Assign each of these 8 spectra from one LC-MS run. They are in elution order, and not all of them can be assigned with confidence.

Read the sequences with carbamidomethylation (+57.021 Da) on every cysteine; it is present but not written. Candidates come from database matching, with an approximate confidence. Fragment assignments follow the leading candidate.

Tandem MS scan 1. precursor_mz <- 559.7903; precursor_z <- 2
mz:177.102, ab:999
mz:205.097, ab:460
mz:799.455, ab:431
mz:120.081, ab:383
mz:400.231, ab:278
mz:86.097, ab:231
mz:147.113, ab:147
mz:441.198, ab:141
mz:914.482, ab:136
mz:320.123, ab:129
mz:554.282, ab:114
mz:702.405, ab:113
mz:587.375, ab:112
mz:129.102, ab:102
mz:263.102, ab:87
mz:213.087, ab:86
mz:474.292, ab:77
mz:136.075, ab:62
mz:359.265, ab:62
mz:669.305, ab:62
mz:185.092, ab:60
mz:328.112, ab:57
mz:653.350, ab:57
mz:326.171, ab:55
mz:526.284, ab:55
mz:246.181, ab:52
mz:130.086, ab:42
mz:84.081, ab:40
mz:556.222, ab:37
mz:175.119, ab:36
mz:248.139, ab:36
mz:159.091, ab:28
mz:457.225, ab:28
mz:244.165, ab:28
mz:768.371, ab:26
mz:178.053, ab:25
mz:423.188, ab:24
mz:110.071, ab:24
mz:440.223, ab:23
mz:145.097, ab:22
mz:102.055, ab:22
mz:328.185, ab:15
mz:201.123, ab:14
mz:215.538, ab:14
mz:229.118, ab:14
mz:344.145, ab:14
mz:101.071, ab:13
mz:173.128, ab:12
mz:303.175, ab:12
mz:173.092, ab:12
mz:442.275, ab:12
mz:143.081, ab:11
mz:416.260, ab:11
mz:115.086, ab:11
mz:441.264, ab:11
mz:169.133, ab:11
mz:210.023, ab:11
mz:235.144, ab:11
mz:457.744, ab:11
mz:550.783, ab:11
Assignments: no ion series assigned
Leading candidate: no reliable match

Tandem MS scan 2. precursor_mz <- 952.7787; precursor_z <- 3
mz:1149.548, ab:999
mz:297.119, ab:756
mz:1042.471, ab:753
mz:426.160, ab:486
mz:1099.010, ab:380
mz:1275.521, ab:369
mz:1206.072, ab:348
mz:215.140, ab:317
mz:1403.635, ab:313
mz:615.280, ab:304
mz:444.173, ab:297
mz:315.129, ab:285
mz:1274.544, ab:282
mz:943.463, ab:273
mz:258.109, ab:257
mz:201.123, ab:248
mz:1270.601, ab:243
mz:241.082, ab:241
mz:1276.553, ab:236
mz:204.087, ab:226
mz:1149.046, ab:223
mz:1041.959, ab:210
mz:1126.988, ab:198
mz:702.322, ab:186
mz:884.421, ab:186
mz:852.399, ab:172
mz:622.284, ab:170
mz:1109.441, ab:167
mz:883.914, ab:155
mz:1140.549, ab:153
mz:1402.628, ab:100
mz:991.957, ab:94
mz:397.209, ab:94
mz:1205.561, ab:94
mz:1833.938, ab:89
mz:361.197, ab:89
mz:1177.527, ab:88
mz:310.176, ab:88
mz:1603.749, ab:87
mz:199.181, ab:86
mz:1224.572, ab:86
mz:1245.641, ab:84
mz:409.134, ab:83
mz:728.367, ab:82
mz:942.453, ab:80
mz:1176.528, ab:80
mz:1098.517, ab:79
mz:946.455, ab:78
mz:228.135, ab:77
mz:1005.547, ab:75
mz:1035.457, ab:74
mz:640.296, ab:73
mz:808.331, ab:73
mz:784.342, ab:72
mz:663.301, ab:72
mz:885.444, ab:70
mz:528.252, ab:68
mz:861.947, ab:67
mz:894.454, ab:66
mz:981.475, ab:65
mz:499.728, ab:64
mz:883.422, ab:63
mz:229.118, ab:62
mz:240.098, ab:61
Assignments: b3-H2O at 297.119 | y2 at 310.176 | b3 at 315.129 | y3 at 397.209 | b4-H2O at 426.160 | b4 at 444.173 | b6-H2O at 640.296 | y12(2+) at 702.322 | b10-H2O at 1042.471 | y19(2+) at 1099.010 | y21(2+) at 1206.072 | y22(2+) at 1270.601 | y11 at 1275.521 | y12 at 1403.635
Leading candidate: EGQEITVSTDYDLKGDDQ(deam)TITM(ox)SYK isolated at M+2
Certainty: leaning, 65%
Not ruled out: EGQEITVSTDYDLKGDDQTITM(ox)SYK isolated at M+3 [doubtful, 20%]
Either deamidation, or the instrument picked a heavier isotope.

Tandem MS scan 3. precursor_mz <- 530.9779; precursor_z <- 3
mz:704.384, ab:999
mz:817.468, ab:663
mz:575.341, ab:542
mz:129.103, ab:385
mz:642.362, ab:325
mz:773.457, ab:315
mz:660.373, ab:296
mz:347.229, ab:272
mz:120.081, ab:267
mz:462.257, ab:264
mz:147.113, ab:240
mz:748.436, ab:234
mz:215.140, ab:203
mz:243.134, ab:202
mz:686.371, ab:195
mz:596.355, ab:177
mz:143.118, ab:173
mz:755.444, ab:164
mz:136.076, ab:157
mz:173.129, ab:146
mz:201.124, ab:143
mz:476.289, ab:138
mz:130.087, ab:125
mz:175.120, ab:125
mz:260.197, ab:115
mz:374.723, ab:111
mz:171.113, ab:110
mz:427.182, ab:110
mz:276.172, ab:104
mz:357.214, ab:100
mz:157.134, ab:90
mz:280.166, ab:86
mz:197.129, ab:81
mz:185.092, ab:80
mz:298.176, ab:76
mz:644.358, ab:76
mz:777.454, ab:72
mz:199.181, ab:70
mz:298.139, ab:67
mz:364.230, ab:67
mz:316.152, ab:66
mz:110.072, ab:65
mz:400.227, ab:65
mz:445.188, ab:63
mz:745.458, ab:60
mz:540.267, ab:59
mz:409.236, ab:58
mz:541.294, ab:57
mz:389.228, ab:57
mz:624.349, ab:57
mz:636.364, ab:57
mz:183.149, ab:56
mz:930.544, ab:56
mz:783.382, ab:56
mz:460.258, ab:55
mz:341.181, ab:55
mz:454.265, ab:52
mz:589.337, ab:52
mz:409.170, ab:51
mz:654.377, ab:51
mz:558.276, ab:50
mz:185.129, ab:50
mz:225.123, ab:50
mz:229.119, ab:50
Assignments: immonium F at 120.081 | y1-H2O at 129.103 | y1-NH3 at 130.087 | y1 at 147.113 | internal-SI-CO at 173.129 | internal-PS at 185.092 | internal-SI at 201.124 | internal-IE-CO at 215.140 | internal-IE-H2O at 225.123 | internal-LD at 229.119 | internal-IE at 243.134 | y2 at 260.197 | b2 at 276.172 | internal-SIP-H2O at 280.166 | internal-LDS-H2O at 298.139 | internal-SIP at 298.176 | internal-LDS at 316.152 | y3 at 347.229 | y7(2+) at 409.236 | y4 at 462.257 | b4 at 476.289 | y5 at 575.341 | b6-H2O at 642.362 | b6 at 660.373 | y6-H2O at 686.371 | y6 at 704.384 | a7 at 745.458 | b7-H2O at 755.444 | b7 at 773.457 | y7 at 817.468 | y8 at 930.544
Leading candidate: FKSIPSIIELDSLK isolated at M+1
Certainty: confident, 99%
Calculated mass: 1588.9076 Da
Share of listed intensity explained: 71%

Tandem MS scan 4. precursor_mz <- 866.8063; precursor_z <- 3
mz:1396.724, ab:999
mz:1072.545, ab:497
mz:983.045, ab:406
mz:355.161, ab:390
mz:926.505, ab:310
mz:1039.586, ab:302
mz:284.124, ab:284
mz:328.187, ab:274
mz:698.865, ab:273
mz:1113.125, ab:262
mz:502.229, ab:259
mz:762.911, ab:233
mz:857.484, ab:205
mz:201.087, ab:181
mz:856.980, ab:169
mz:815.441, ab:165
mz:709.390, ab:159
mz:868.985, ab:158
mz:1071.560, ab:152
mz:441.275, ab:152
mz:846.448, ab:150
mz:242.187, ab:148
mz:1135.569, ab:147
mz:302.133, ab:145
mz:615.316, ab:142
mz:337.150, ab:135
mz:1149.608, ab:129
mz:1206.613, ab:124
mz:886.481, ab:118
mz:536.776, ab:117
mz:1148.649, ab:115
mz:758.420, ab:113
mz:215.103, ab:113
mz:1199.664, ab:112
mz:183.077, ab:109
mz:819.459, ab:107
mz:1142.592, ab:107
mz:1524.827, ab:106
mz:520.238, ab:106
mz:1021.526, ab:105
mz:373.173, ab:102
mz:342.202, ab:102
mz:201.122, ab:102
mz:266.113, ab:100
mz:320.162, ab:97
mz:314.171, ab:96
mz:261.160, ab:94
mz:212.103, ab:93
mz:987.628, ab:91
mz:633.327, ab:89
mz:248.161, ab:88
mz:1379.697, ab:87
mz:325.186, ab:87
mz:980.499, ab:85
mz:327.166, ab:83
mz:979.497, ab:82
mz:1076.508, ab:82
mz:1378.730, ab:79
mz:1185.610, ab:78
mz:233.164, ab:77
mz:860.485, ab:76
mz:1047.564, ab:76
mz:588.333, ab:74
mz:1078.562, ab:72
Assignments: b2-H2O at 183.077 | b2 at 201.087 | internal-PN at 212.103 | internal-DV at 215.103 | internal-FL-CO at 233.164 | internal-LK at 242.187 | y2 at 248.161 | internal-FL at 261.160 | b3-H2O at 284.124 | b3 at 302.133 | internal-TAF at 320.162 | internal-PNL at 325.186 | internal-LDV at 328.187 | internal-LLD at 342.202 | b4-H2O at 355.161 | b4 at 373.173 | internal-LLDV at 441.275 | b5-H2O at 502.229 | b5 at 520.238 | y9(2+) at 536.776 | b6-H2O at 615.316 | b6 at 633.327 | y12(2+) at 698.865 | y6 at 709.390 | y13(2+) at 762.911 | y14(2+) at 819.459 | y7 at 846.448 | y15-NH3(2+) at 860.485 | y15(2+) at 868.985 | y16(2+) at 926.505 | y17(2+) at 983.045 | y18(2+) at 1039.586 | y9 at 1072.545 | y19(2+) at 1113.125 | y20(2+) at 1148.649 | y12-NH3 at 1379.697 | y12 at 1396.724 | y13 at 1524.827
Leading candidate: EATAFLLDVLKPNLPEHGYLQTK isolated at M+1
Certainty: confident, 99%
Calculated mass: 2596.3901 Da
Share of listed intensity explained: 72%

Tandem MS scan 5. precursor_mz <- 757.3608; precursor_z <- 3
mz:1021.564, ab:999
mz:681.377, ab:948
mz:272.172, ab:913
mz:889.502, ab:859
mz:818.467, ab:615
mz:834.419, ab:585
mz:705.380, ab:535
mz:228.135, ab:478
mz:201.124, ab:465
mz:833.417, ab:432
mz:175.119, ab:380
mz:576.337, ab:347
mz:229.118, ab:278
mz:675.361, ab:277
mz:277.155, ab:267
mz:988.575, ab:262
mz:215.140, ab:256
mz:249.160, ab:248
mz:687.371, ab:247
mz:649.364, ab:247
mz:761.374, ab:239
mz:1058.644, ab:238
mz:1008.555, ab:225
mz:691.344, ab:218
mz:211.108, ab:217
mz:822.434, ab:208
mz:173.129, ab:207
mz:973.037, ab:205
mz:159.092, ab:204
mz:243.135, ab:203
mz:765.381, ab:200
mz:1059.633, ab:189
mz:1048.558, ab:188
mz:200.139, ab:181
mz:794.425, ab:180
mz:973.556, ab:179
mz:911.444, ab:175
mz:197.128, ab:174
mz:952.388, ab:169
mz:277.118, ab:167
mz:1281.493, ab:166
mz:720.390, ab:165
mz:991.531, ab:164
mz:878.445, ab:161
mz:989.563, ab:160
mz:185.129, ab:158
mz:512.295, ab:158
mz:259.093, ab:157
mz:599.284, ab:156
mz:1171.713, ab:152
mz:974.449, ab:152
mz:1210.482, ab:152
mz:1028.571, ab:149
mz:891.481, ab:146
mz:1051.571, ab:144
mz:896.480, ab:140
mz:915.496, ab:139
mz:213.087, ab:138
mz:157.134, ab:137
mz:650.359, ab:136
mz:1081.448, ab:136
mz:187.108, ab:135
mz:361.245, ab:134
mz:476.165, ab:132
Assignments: y3 at 361.245 | b5 at 476.165 | y5 at 576.337 | y6-H2O at 687.371 | y6 at 705.380 | y7 at 818.467 | y8 at 889.502 | b9 at 952.388 | y9 at 988.575 | b10 at 1081.448 | b11 at 1210.482
Leading candidate: SSDGETFEVEEAVALESQTIK isolated at M+1
Certainty: confident, 99%
Calculated mass: 2268.0645 Da
Share of listed intensity explained: 21%

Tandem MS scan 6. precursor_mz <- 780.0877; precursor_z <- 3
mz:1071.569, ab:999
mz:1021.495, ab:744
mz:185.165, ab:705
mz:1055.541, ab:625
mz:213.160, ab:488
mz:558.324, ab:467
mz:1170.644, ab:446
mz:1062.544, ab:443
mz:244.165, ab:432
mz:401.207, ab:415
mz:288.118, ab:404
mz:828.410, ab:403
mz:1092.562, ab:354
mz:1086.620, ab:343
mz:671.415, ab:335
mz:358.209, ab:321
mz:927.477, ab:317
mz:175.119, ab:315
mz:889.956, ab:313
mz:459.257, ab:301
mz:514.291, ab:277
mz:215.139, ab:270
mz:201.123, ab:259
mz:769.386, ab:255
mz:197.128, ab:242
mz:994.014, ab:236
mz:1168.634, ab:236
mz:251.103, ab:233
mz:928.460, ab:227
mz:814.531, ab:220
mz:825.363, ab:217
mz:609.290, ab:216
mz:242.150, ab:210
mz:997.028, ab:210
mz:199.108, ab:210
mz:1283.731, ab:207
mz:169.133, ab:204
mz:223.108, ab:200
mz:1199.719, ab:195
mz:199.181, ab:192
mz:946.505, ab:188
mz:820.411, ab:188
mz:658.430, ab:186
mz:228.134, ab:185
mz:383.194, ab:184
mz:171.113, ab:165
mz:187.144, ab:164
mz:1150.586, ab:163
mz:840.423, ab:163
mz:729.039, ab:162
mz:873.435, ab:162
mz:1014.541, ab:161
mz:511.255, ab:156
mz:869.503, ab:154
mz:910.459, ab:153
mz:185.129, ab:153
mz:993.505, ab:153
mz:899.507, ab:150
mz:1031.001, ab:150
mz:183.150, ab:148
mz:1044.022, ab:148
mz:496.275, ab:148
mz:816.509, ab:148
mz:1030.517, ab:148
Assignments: internal-IV-CO at 185.165 | a2 at 187.144 | b2-H2O at 197.128 | internal-VT at 201.123 | internal-IV at 213.160 | b2 at 215.139 | internal-VQ at 228.134 | internal-QI at 242.150 | y2 at 244.165 | y3 at 358.209 | y4 at 459.257 | b5-H2O at 496.275 | b5 at 514.291 | y5 at 558.324 | y6 at 671.415 | b8 at 828.410 | y8 at 899.507 | b9-NH3 at 910.459 | b9 at 927.477 | y9 at 1014.541 | b10 at 1055.541 | y20(2+) at 1062.544 | y10 at 1071.569 | b11 at 1168.634 | y11 at 1170.644 | y12 at 1283.731
Leading candidate: LTAEVGQQ(deam)VQIVGDDLLVTNPK
Certainty: tentative, 50%
Not ruled out: LTAEVGQ(deam)QVQIVGDDLLVTNPK [tentative, 45%]
Too few site-determining ions to place the modification firmly.

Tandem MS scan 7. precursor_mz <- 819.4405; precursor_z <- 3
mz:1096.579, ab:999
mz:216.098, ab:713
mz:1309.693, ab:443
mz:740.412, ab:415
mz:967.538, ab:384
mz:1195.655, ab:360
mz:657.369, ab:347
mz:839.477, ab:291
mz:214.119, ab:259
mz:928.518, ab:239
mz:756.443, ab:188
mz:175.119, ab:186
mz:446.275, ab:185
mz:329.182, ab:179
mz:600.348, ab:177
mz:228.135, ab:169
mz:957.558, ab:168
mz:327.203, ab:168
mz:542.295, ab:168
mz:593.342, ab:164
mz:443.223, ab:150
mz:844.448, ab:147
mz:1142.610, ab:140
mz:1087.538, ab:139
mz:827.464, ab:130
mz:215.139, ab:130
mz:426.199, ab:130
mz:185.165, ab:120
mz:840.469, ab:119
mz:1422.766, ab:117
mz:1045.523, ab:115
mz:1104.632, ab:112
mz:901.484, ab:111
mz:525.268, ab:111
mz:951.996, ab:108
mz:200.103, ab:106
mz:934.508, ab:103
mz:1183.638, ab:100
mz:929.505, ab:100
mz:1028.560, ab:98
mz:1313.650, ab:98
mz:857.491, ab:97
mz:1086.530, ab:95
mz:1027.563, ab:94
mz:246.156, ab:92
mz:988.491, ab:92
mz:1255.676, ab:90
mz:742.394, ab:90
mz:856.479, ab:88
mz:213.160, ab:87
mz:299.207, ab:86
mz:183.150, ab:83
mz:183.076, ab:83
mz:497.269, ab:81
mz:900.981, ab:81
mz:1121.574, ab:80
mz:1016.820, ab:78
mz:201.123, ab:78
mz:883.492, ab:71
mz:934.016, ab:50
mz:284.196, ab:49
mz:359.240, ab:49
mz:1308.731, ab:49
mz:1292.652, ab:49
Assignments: y1 at 175.119 | b3 at 214.119 | internal-AVG at 228.135 | a4 at 299.207 | b4 at 327.203 | y7(2+) at 329.182 | y4 at 446.275 | y6 at 600.348 | y7 at 657.369 | y8 at 756.443 | y9 at 827.464 | y10 at 928.518 | y25-H2O(2+) at 1183.638
Leading candidate: AAALPFTPGM(ox)EAVGVVTAVGPGLTGR isolated at M+1
Certainty: leaning, 65%
Not ruled out: AAALPFTP(ox)GMEAVGVVTAVGPGLTGR isolated at M+1 [doubtful, 25%]
Too few site-determining ions to place the modification firmly.

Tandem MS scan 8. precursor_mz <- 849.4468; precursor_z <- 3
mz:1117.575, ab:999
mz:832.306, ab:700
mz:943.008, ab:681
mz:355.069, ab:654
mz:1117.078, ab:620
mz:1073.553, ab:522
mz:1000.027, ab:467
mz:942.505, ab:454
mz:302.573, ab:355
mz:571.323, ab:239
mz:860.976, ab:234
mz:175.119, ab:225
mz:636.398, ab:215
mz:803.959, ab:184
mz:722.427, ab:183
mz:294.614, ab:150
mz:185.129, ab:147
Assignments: y1 at 175.119 | b2 at 185.129 | y10(2+) at 636.398 | y12(2+) at 722.427 | y13(2+) at 803.959 | y14(2+) at 860.976 | y15(2+) at 942.505 | y15(2+) 13C at 943.008 | y16(2+) at 1000.027 | y17(2+) at 1073.553 | y18(2+) at 1117.078 | y18(2+) 13C at 1117.575
Leading candidate: LAQSFDYNYGDFIPLLRPFLR isolated at M+1
Certainty: confident, 98%
Calculated mass: 2544.3165 Da
Share of listed intensity explained: 70%

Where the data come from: Protease: trypsin. The instrument was Q Exactive HF.